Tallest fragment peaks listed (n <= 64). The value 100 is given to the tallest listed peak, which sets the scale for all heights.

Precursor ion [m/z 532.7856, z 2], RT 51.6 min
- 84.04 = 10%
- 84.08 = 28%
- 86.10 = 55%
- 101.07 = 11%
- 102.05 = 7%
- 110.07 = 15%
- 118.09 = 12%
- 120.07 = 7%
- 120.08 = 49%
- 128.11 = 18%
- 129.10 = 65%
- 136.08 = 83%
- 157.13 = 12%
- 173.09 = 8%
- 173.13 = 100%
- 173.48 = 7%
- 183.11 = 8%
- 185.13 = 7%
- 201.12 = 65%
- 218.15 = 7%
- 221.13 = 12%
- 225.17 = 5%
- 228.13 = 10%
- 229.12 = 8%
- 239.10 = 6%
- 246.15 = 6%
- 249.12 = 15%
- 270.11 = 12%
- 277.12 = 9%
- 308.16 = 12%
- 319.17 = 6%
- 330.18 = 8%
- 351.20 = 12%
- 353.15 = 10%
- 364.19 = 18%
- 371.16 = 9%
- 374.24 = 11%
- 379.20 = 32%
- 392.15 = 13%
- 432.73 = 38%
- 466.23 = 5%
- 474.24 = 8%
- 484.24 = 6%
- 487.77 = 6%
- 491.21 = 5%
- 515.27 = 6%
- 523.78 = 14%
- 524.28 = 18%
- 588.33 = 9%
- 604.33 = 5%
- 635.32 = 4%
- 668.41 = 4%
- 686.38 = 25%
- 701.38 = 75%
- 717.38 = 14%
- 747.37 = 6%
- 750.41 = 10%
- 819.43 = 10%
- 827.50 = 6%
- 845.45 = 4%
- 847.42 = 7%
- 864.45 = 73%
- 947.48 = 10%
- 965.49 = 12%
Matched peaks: a2 = 173.13; y7 = 864.45; b2 = 201.12; F immonium = 120.08; y7^2+ = 432.73; K-NH3 immonium = 84.08; precursor-H2O^2+ M+1 = 524.28; int(TF) = 249.12; precursor-H2O^2+ = 523.78; y6 = 717.38; int(FED) = 392.15; int(TF-CO) = 221.13; y1 = 118.09; y8 = 965.49; y3 = 374.24; Q immonium = 101.07; b7 = 819.43; y2-H2O = 228.13; b8 = 947.48; E-H2O immonium = 84.04; y5 = 588.33; int(FE) = 277.12; b8^2+ = 474.24; b2-H2O = 183.11; y2-NH3 = 229.12; b3-H2O = 330.18; y7-NH3 = 847.42; E immonium = 102.05; y2 = 246.15; int(FEDV) = 491.21
What it could be:
1) VTFEDVKQV	very high
Formula: C48H77N11O16 | Monoisotopic mass: 1063.5550 Da | Error: +1.6 ppm | Share of listed intensity explained: 51% | Bond coverage: 7 of 8 | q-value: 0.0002 | Protein: Electrogenic aspartate/glutamate antiporter SLC25A13, mitochondrial (SLC25A13, Q9UJS0) | Location: 107-115 | Neutral mass: 1063.557 Da | Residues whose order the peaks leave open: D5-V6

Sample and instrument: The origin of the sample is Homo sapiens. No protease was added before measurement. Measured on Orbitrap Fusion (HCD).